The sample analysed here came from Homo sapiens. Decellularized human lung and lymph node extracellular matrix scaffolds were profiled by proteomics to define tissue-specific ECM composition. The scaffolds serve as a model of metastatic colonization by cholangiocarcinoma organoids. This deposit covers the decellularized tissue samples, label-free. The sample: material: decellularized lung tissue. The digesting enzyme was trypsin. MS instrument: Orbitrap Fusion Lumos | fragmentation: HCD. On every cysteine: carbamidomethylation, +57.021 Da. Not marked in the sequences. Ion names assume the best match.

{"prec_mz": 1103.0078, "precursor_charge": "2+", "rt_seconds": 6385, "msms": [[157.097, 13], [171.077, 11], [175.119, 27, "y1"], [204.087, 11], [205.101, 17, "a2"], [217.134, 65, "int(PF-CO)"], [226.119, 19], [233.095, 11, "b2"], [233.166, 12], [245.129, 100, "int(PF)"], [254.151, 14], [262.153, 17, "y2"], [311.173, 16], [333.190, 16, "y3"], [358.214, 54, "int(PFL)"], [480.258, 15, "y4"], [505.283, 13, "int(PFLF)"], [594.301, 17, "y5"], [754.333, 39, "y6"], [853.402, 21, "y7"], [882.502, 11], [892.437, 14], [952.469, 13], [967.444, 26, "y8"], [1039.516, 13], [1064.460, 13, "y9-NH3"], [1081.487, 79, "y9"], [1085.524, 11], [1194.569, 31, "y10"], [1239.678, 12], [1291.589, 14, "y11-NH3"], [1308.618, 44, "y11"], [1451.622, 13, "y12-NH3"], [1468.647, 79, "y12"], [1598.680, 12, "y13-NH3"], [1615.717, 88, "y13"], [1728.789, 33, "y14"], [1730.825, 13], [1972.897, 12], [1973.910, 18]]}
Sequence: TMPFLFCNINNVCNFASR - 99%
Modified residues: only the fixed ones; Chemical formula: C96H145N27O27S3; Precursor error: +2.0 ppm; Share of listed intensity explained: 80%; Bond coverage: 15 of 17; Protein's organism: Homo sapiens; Termini: one end was not made by the enzyme